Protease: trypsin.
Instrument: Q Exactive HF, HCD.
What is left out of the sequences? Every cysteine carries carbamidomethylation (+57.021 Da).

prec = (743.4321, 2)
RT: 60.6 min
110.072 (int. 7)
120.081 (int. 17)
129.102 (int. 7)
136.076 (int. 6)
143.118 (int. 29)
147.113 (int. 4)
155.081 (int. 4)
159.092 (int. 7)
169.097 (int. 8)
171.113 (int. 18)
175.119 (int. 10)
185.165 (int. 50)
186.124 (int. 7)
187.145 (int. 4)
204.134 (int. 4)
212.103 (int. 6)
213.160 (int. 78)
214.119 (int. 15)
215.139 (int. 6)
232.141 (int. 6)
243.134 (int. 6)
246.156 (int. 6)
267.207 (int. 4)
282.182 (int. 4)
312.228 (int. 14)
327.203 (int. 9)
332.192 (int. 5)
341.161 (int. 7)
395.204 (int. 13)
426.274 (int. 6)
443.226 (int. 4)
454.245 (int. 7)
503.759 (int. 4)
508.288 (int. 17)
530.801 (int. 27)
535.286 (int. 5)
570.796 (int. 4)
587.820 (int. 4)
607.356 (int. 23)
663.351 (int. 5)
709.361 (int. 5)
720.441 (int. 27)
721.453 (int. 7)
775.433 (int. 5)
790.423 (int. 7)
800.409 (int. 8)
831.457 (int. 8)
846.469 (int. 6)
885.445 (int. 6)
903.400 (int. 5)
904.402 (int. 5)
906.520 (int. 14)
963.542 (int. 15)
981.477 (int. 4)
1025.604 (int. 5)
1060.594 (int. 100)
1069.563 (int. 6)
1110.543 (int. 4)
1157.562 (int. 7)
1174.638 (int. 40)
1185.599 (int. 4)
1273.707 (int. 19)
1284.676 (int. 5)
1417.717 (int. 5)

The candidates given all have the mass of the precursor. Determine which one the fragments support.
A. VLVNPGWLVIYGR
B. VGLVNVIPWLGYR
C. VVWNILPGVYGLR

A, i.e. VLVNPGWLVIYGR.

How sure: 99%
Peaks accounted for: 1060.594 (y9) | 213.160 (b2) | 185.165 (a2) | 1174.638 (y10) | 530.801 (y9(2+)) | 720.441 (y6) | 607.356 (y5) | 1273.707 (y11) | 508.288 (y4) | 963.542 (y8) | 214.119 (int(VN)) | 312.228 (b3) | 906.520 (y7) | 395.204 (y3) | 175.119 (y1) | 327.203 (int(LVN)) | 454.245 (int(PGWL)) | 186.124 (int(VN-28)) | 341.161 (int(PGW)) | 159.092 (imm W) | 426.274 (b4) | 212.103 (int(NP)) | 232.141 (y2) | 136.076 (imm Y) | 587.820 (y10(2+)) | 155.081 (int(PG))